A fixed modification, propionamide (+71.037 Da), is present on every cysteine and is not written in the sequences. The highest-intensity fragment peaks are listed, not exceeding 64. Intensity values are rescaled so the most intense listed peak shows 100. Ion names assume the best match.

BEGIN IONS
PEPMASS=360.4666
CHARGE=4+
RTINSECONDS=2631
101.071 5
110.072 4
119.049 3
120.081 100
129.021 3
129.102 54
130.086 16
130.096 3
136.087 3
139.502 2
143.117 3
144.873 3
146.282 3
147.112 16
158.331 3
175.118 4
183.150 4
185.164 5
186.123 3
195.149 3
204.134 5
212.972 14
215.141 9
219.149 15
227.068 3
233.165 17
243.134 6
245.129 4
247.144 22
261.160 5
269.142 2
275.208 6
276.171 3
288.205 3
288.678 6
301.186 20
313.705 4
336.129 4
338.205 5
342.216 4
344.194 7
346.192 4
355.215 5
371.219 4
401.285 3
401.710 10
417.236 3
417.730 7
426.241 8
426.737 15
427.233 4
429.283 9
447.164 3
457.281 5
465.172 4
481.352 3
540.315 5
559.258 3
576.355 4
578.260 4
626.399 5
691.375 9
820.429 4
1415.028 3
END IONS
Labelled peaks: {"y1": 147.112, "y2": 275.208, "y5": 626.399, "y5²⁺": 313.705, "y6²⁺": 371.219, "y9²⁺": 540.315, "b2": 247.144, "b4": 457.281, "y1-H2O": 129.102, "y1-NH3": 130.086, "y7-H2O²⁺": 426.241, "y7-NH3²⁺": 426.737, "b3-H2O": 342.216, "a2": 219.149, "a4": 429.283, "immonium Q": 101.071, "immonium H": 110.072, "immonium F": 120.081}
Best candidate: FVLPLQDHTIKK (99%)
Calculated mass: 1437.8344 Da
Precursor mass error: +2.0 ppm
Explained intensity: 56%
Bond coverage: 7 of 11
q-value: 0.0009
Protein match: Coatomer subunit beta (COPB1, A0JN39)
Neutral mass: 1437.837 Da
Stretches of unproven order: F1-V2, L5-Q6, H8-I10

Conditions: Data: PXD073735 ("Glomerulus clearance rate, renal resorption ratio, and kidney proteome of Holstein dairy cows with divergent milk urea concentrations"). In terms of species, the sample is from Bos taurus. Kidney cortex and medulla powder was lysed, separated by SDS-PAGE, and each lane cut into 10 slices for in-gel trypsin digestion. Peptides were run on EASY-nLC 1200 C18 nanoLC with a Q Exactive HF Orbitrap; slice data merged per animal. Sample details: strain: German Holstein; material: kidney cortex and medulla; medium: total mixed ration, 15% crude protein. Cleaved with trypsin. MS instrument: Q Exactive HF.